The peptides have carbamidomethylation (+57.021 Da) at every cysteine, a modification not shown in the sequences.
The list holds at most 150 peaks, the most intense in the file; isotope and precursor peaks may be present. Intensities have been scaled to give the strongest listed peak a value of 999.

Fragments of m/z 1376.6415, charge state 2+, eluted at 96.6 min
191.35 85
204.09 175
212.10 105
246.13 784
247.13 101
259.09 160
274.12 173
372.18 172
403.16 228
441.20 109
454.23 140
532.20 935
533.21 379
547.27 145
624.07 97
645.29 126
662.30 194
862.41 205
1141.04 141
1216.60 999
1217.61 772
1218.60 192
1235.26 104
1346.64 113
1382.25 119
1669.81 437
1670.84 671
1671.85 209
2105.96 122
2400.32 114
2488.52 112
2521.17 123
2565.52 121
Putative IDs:
#1 CIEEIGTYDPNLEPSAVTVDEEAAK with an M+2 precursor	good, 90%
PTMs: only the fixed ones; Calculated monoisotopic mass: 2749.2640 Da; Explained intensity: 71%; Precursor neutral mass: 2751.268 Da (M+2 peak); Residues the ladder does not order: C1-I2, G6-D9, P10-E13, P14-V17, T18-V19, E21-K25
Matched peaks: 547.27 y(5) | 662.30 y(6) | 862.41 y(8) | 1216.60 y(12) | 1669.81 y(16) | 2105.96 y(20) | 274.12 b(2) | 403.16 b(3) | 532.20 b(4) | 645.29 b(5) | 246.13 a(2) | 212.10 int PN | 259.09 int EE | 372.18 int IEE | 454.23 int PNLE | 247.13 a(2) iso1 | 533.21 b(4) iso1 | 1217.61 y(12) iso1

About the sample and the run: Digest: trypsin. MS used: Q Exactive HF.